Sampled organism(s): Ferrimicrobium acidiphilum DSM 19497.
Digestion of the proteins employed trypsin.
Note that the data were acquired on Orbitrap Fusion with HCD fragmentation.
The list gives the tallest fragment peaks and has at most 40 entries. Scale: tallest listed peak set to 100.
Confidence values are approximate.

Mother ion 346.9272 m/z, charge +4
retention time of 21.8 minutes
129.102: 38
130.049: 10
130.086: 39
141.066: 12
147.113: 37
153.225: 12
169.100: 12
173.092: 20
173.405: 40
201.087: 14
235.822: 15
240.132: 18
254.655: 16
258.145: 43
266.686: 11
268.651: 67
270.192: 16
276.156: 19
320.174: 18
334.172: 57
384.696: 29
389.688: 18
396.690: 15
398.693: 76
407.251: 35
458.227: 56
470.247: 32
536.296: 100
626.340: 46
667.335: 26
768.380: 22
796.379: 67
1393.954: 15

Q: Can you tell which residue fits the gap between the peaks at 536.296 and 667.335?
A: The interval measures 131.039 and matches methionine (M), residue mass 131.040.

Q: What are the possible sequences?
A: IRHEMELEAEK (prob. 99%)

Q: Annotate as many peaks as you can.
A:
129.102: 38 [y1-H2O+]
130.049: 10 [n/a]
130.086: 39 [y1-NH3+]
141.066: 12 [n/a]
147.113: 37 [y1+]
153.225: 12 [n/a]
169.100: 12 [n/a]
173.092: 20 [internal EA-CO]
173.405: 40 [n/a]
201.087: 14 [internal EA]
235.822: 15 [n/a]
240.132: 18 [n/a]
254.655: 16 [n/a]
258.145: 43 [y2-H2O+]
266.686: 11 [n/a]
268.651: 67 [b4++]
270.192: 16 [b2+]
276.156: 19 [y2+]
320.174: 18 [n/a]
334.172: 57 [b5++]
384.696: 29 [n/a]
389.688: 18 [b6-H2O++]
396.690: 15 [n/a]
398.693: 76 [b6++]
407.251: 35 [b3+]
458.227: 56 [y4-H2O+]
470.247: 32 [n/a]
536.296: 100 [b4+]
626.340: 46 [n/a]
667.335: 26 [b5+]
768.380: 22 [a6+]
796.379: 67 [b6+]
1393.954: 15 [n/a]